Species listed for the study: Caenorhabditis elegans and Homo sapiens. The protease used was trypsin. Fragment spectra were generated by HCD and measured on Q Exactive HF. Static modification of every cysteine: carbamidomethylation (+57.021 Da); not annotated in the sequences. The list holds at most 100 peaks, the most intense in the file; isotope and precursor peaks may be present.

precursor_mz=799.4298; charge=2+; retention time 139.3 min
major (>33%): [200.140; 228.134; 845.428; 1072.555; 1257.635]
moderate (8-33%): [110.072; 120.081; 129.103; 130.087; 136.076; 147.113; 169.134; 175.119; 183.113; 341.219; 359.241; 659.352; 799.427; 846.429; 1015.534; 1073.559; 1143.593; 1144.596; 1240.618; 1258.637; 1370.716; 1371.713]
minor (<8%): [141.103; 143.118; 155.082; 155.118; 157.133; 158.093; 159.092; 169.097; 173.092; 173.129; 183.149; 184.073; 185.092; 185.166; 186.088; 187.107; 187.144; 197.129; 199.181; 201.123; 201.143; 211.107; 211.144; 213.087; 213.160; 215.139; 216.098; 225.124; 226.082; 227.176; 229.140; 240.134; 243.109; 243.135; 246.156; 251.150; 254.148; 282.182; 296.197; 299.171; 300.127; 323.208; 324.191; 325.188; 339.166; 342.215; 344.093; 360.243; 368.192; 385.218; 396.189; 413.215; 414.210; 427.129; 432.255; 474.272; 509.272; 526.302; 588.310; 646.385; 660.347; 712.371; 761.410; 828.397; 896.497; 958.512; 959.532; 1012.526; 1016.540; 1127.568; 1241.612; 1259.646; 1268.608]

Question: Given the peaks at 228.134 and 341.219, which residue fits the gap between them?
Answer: The difference is 113.085, which corresponds to leucine or isoleucine (L/I), residue mass 113.084.

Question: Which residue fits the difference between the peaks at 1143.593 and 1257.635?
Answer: gap=114.042; residue=asparagine (N); residue mass=114.043

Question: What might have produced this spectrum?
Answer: NLINAGGIWANDIAR - 0.99

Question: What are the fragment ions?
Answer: 175.119: y1 | 246.156: y2 | 359.241: y3 | 474.272: y4 | 588.310: y5 | 659.352: y6 | 845.428: y7 | 958.512: y8 | 1015.534: y9 | 1072.555: y10 | 1143.593: y11 | 1257.635: y12 | 1370.716: y13 | 228.134: b2 | 341.219: b3 | 526.302: b5 | 158.093: y1-17 | 342.215: y3-17 | 828.397: y7-17 | 414.210: y7-18^2 | 1240.618: y12-17 | 211.107: b2-17 | 323.208: b3-18 | 324.191: b3-17 | 509.272: b5-17 | 200.140: a2 | 799.427: prec^2 | 186.088: internal-NA | 199.181: internal-LI-28 | 227.176: internal-LI | 243.109: internal-NAG | 299.171: internal-INA | 159.092: immonium W | 201.143: a2 iso1 | 229.140: b2 iso1 | 360.243: y3 iso1 | 846.429: y7 iso1 | 1016.540: y9 iso1 | 1073.559: y10 iso1 | 1144.596: y11 iso1 | 1241.612: y12-17 iso1 | 1258.637: y12 iso1 | 1259.646: y12 iso2 | 1371.713: y13 iso1

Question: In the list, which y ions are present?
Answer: y1, y2, y3, y4, y5, y6, y7, y8, y9, y10, y11, y12 and y13.